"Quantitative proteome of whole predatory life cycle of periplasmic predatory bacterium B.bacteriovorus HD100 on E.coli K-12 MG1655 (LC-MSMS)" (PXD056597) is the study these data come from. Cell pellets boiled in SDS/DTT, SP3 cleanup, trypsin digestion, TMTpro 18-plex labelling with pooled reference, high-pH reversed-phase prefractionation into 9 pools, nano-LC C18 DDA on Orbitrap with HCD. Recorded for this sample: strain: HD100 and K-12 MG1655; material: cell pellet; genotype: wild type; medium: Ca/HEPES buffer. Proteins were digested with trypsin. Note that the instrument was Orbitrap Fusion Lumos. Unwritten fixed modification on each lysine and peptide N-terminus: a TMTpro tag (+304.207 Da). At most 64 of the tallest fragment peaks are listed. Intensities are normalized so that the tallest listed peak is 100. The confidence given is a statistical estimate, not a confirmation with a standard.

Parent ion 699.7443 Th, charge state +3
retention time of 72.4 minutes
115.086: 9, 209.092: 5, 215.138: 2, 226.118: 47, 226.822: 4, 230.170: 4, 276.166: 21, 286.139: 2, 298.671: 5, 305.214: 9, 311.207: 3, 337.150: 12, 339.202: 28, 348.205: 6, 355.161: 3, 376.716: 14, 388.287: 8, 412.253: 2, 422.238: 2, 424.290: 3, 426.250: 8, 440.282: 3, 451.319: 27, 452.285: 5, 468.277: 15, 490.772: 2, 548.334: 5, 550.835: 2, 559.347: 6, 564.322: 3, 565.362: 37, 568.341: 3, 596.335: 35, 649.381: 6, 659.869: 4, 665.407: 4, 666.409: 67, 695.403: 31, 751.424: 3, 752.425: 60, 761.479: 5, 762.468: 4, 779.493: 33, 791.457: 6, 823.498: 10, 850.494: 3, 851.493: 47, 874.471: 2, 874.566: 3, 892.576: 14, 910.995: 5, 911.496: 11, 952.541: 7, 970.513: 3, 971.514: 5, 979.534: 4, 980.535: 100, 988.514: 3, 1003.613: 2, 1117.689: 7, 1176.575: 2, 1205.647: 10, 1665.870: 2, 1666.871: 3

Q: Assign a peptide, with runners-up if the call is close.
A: YQVGVEPQLLTNK [99%]

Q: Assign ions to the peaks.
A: 451.319 -> y1, 565.362 -> y2, 666.409 -> y3, 779.493 -> y4, 892.576 -> y5, 1117.689 -> y7, 559.347 -> y7++, 468.277 -> b1, 596.335 -> b2, 695.403 -> b3, 752.425 -> b4, 851.493 -> b5, 980.535 -> b6, 1205.647 -> b8, 548.334 -> y2-NH3, 649.381 -> y3-NH3, 761.479 -> y4-H2O, 762.468 -> y4-NH3, 874.566 -> y5-H2O, 1003.613 -> y6-NH3, 550.835 -> y7-NH3++, 440.282 -> a1, 568.341 -> a2, 823.498 -> a5, 952.541 -> a6, 215.138 -> internal LT, 226.118 -> internal PQ, 286.139 -> internal GVE, 337.150 -> internal EPQ-H2O, 339.202 -> internal PQL, 355.161 -> internal EPQ, 452.285 -> internal PQLL, 305.214 -> tag ion

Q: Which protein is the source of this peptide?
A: Transporter (Bd1738, Q6MM98), residues 35 to 47.

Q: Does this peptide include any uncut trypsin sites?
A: It has none.

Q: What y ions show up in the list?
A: y1, y2, y3, y4, y5 and y7.

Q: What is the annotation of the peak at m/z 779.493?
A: The peak at m/z 779.493 comes from y4, that is, the last 4 residues (LTNK), charge 1+.